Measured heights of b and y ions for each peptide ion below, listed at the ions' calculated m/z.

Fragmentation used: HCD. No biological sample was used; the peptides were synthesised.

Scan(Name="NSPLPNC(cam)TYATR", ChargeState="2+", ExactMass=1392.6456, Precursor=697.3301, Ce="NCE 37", mz=[175.119, 202.082, 276.167, 299.135, 347.204, 412.219, 491.724, 510.267, 548.266, 611.315, 771.345, 885.388, 982.441, 1095.525, 1192.578], rel_int=[8, 8, 3, 18, 5, 1, 24, 7, 2, 8, 14, 18, 100, 7, 15], label=["y1", "b2", "y2", "b3", "y3", "b4", "y8²⁺", "y4", "y9²⁺", "y5", "y6", "y7", "y8", "y9", "y10"])

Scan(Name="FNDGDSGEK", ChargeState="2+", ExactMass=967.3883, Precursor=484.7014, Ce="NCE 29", mz=[147.113, 262.119, 276.155, 333.177, 420.209, 535.236, 592.257, 707.284, 821.327], rel_int=[13, 24, 2, 10, 33, 12, 41, 100, 63], label=["y1", "b2", "y2", "y3", "y4", "y5", "y6", "y7", "y8"])

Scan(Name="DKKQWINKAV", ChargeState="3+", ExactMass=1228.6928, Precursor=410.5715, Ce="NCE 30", mz=[118.086, 189.123, 244.129, 272.676, 317.218, 343.685, 372.224, 400.227, 431.261, 457.248, 493.793, 500.283, 521.296, 544.345, 556.814, 686.362, 730.425, 799.446, 913.489], rel_int=[86, 39, 31, 7, 31, 10, 57, 16, 100, 12, 29, 40, 34, 30, 37, 29, 17, 16, 14], label=["y1", "y2", "b2", "y5²⁺", "y3", "b5²⁺", "b3", "b6²⁺", "y4", "b7²⁺", "y8²⁺", "b4", "b8²⁺", "y5", "b9²⁺", "b5", "y6", "b6", "b7"])

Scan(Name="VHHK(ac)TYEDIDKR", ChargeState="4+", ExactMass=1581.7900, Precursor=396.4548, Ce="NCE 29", mz=[152.111, 175.119, 209.624, 266.166, 303.214, 323.177, 374.194, 404.709, 418.241, 469.230, 469.733, 495.248, 526.743, 531.325, 544.299, 645.347, 646.352, 775.394], rel_int=[3, 29, 14, 13, 100, 11, 12, 12, 76, 11, 9, 4, 25, 7, 13, 13, 16, 11], label=["y2²⁺", "y1", "y3²⁺", "y4²⁺", "y2", "b5²⁺", "b3", "b6²⁺", "y3", "b7²⁺", "y7²⁺", "y11³⁺", "b8²⁺", "y4", "b4", "b5", "y5", "y6"])

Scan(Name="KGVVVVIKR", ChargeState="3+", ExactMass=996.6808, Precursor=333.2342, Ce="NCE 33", mz=[175.119, 186.124, 285.192, 303.214, 384.261, 416.298, 483.329, 515.366, 614.435, 713.503], rel_int=[100, 4, 13, 31, 27, 57, 13, 56, 24, 16], label=["y1", "b2", "b3", "y2", "b4", "y3", "b5", "y4", "y5", "y6"])

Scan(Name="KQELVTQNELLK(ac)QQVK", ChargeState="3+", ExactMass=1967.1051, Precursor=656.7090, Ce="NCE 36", mz=[147.113, 246.181, 257.161, 336.706, 350.205, 374.240, 386.203, 393.248, 449.790, 471.256, 499.287, 502.298, 535.777, 598.356, 672.404, 699.404, 785.488, 827.462, 898.572, 941.505, 1027.615, 1070.548, 1141.658, 1183.632, 1296.716], rel_int=[31, 15, 11, 6, 4, 20, 14, 6, 1, 5, 31, 37, 11, 65, 100, 17, 85, 20, 39, 12, 8, 19, 11, 6, 5], label=["y1", "y2", "b2", "y5²⁺", "b6²⁺", "y3", "b3", "y6²⁺", "y7²⁺", "b8²⁺", "b4", "y4", "b9²⁺", "b5", "y5", "b6", "y6", "b7", "y7", "b8", "y8", "b9", "y9", "b10", "b11"])